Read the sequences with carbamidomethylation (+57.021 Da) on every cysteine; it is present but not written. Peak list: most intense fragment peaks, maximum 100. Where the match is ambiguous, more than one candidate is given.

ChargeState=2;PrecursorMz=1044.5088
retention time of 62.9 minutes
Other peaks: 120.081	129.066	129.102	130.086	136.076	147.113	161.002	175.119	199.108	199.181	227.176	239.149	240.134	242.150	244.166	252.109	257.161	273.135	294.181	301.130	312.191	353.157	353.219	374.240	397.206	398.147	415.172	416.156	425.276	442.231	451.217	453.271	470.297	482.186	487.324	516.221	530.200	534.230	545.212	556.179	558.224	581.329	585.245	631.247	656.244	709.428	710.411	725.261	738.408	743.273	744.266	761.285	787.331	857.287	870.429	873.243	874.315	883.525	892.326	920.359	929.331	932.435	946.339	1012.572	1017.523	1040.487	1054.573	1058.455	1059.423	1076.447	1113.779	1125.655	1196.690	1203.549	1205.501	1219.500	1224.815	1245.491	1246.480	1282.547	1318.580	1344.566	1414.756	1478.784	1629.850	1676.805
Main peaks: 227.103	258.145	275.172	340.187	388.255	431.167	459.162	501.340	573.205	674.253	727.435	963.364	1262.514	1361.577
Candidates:
- [+43.0058]-DYHNTSMALEGVPELLQK (firm, 99%)
Modified residues: carbamylation on the N-terminus | Elemental formula: C90H142N24O31S | Mass error: +1.8 ppm | Bonds covered: 14 of 17 | Taxon: Homo sapiens | Precursor neutral mass: 2087.003 Da
Ion assignments:
- 727.435: y6
- 340.187: int(PEL)
- 227.103: int(PE)
- 459.162: b3
- 573.205: b4
- 258.145: y2-NH3
- 963.364: b8
- 275.172: y2
- 388.255: y3
- 501.340: y4
- 1361.577: b12
- 674.253: b5
- 431.167: a3
- 1262.514: b11
- 581.329: int(PELLQ)
- 453.271: int(PELL)
- 761.285: b6
- 257.161: y2-H2O
- 883.525: y8
- 147.113: y1
- 874.315: b7-H2O
- 301.130: int(YH)
- 252.109: int(HN)
- 1076.447: b9
- 892.326: b7
- 1196.690: y11
- 516.221: int(YHNT)
- 946.339: b8-NH3
- 242.150: int(LQ)
- 129.102: y1-H2O
- 199.108: int(PE-CO)
- 1125.655: y10
- 743.273: b6-H2O
- 415.172: int(YHN)
- 656.244: b5-H2O
- 1012.572: y9
- 710.411: y6-NH3
- 136.076: Y immonium
- 273.135: int(YH-CO)
- 1245.491: b11-NH3
- 1059.423: b9-NH3
- 1629.850: y15
- 130.086: y1-NH3
- 709.428: y6-H2O
- 353.157: int(HNT)
- 199.181: int(LL-CO)
- 545.212: a4
- 1414.756: y13
- 556.179: b4-NH3
- 227.176: int(LL)

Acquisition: Sample source (organism): Homo sapiens. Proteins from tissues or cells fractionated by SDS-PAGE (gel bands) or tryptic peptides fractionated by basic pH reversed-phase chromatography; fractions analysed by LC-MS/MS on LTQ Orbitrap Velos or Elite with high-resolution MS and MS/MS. The sample: clinical group: histologically normal; time: adult; material: CD4+ T cells; extract: basic reversed-phase peptide fractionation; method: basic reversed-phase fractionation, LTQ Orbitrap Elite; fraction: 10. Digested with trypsin. The spectra were recorded with HCD fragmentation.